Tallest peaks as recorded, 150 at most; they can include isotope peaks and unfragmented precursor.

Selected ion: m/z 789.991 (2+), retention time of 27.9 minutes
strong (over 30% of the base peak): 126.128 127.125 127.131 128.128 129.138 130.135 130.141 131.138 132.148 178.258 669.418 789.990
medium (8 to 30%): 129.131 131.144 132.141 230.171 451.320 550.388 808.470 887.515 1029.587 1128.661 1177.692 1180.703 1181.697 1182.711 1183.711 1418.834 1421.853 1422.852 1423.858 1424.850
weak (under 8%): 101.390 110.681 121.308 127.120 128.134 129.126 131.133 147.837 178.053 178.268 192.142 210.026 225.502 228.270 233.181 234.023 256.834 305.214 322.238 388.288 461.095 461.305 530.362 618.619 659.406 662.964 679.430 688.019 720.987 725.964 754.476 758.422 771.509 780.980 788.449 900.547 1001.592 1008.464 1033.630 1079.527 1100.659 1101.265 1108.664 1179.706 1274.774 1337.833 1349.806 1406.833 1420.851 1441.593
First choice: AGIPK[TMTpro]EEVK[TMTpro]
Estimated confidence: confident
Formula: C59[13C]14H125N13[15N]4O20 | Bonds covered: 7 of 8 | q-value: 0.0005 | Source protein: Acetyl-CoA acetyltransferase, mitochondrial (Acat1, Q8QZT1) | Protein positions: 76-84 | Species: Mus musculus | Observed mass: 1577.967 Da | Order not shown by the fragments: P4-K5
Interpreted peaks:
* 669.418 = y6²⁺
* 126.128 = tag reporter
* 789.990 = parent²⁺
* 127.125 = tag reporter
* 128.128 = tag reporter
* 132.148 = tag reporter
* 129.138 = tag reporter
* 130.141 = tag reporter
* 131.138 = tag reporter
* 127.131 = tag reporter
* 130.135 = tag reporter
* 129.131 = tag reporter
* 451.320 = y1
* 131.144 = tag reporter
* 132.141 = tag reporter
* 1029.587 = b7
* 887.515 = PK[TMTpro]EEV internal
* 808.470 = y4
* 550.388 = y2
* 1128.661 = b8
* 900.547 = b6
* 679.430 = y3
* 305.214 = intact tag
* 788.449 = PK[TMTpro]EE internal
* 659.406 = PK[TMTpro]E internal
* 771.509 = b5
* 725.964 = y7²⁺
* 1100.659 = a8
* 1337.833 = y6
* 1001.592 = a7
* 754.476 = y8²⁺
* 131.133 = tag reporter
* 129.126 = tag reporter
* 780.980 = parent-H2O²⁺
* 127.120 = tag reporter
* 128.134 = tag reporter

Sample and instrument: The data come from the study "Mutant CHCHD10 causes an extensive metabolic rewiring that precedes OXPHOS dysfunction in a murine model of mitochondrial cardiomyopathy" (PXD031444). Sampled organism(s): Mus musculus. Recorded for this sample: material: heart. Protease used: trypsin. Instrument used: Orbitrap Fusion Lumos. Fragmentation used: HCD.